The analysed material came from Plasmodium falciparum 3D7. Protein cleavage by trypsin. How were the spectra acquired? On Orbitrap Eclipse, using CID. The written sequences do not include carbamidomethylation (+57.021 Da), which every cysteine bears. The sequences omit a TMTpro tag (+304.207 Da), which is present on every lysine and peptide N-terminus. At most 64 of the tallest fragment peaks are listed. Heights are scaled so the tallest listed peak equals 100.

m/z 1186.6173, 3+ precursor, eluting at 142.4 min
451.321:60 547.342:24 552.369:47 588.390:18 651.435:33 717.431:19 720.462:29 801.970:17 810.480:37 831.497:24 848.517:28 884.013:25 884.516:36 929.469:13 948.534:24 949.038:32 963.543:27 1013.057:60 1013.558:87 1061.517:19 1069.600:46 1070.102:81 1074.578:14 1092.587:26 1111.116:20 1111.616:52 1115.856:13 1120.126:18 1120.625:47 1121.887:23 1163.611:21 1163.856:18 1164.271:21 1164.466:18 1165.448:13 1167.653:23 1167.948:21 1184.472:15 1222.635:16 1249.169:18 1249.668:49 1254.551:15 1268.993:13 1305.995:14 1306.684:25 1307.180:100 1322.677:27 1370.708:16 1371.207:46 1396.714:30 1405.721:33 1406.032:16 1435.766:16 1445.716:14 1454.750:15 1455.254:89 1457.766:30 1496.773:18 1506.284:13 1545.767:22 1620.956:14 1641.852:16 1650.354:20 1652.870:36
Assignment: ELPVKEESVFEELTEEDQS[Phospho]VTK, 99%
Elemental formula: C135[13C]21H253N28[15N]6O56P; Monoisotopic mass: 3556.8259 Da; Precursor mass error: +1.2 ppm; Share of listed intensity explained: 62%; Source protein: Antigen 332, DBL-like protein (PF3D7_1149000, Q8IHN4); Protein positions: 1047-1068; Neutral mass: 3556.830 Da
Ion assignments: 451.321 = y1, 547.342 = b2, 552.369 = y2, 588.390 = b5++, 651.435 = y3, 717.431 = b7++, 720.462 = y4-H3PO4, 801.970 = b9-NH3++, 810.480 = b9++, 848.517 = y5-H3PO4, 884.013 = b10++, 884.516 = b10++ isotope, 929.469 = y5-NH3, 948.534 = b11++, 949.038 = b11++ isotope, 963.543 = y6-H3PO4, 1013.057 = b12++, 1013.558 = b12++ isotope, 1061.517 = y6, 1069.600 = b13++, 1070.102 = b13++ isotope, 1092.587 = y7-H3PO4, 1111.116 = b14-H2O++, 1111.616 = b14-NH3++, 1120.126 = b14++, 1120.625 = b14++ isotope, 1249.169 = b16++, 1249.668 = b16++ isotope, 1306.684 = b17++, 1322.677 = y9-H3PO4, 1370.708 = b18++, 1371.207 = b18++ isotope, 1435.766 = y10-H3PO4, 1454.750 = b20-H3PO4++, 1545.767 = b21-NH3++